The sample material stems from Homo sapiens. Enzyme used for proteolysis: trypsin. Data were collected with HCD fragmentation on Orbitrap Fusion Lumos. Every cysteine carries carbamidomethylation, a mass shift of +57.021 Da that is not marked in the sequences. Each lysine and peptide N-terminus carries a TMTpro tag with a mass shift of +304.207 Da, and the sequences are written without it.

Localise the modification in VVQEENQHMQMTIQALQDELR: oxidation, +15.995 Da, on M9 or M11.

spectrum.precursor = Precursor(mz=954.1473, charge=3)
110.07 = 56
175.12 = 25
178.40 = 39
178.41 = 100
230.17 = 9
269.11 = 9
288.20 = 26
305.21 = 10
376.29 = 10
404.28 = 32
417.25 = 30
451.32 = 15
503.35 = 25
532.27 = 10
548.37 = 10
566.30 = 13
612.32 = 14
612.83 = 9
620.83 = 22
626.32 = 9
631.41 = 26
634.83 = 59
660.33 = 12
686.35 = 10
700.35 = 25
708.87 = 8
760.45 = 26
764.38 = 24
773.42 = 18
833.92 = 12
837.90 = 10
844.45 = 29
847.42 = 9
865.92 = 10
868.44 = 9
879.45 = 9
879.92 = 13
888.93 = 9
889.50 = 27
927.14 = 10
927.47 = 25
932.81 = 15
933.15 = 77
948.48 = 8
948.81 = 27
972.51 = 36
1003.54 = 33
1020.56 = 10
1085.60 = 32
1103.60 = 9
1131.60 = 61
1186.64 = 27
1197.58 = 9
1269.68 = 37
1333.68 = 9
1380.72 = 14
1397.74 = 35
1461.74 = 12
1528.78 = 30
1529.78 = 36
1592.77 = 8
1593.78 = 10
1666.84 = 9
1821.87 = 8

What is seen for b9++ at 700.35, b10++ at 764.38 and y12 at 1461.74 fits M11 and does not fit M9. Localized to M11: VVQEENQHMQM[Oxidation]TIQALQDELR.

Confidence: high
What each peak is:
175.12  y1 +R
288.20  y2 +L
417.25  y3 +E
532.27  y4 +D
660.33  y5 +Q
773.42  y6 +L
844.45  y7 +A
972.51  y8 +Q
1085.60  y9 +I
1186.64  y10 +T
1333.68  y11 +M[Oxidation]
1461.74  y12 +Q
1592.77  y13 +M
404.28  b1 +V
503.35  b2 +V
631.41  b3 +Q
760.45  b4 +E
889.50  b5 +E
1003.54  b6 +N
1131.60  b7 +Q
634.83  b8++ +H
700.35  b9++ +M
764.38  b10++ +Q
837.90  b11++ +M[Oxidation]
1269.68  y11-CH4SO
1397.74  y12-CH4SO
1528.78  y13-CH4SO
626.32  b8-NH3++
376.29  a1
1103.60  a7
932.81  p-CH4SO+++
948.48  p-NH3+++
269.11  internal HM
110.07  H immonium
305.21  intact tag
948.81  p-NH3+++ M+1
1529.78  y13-CH4SO M+1
1593.78  y13 M+1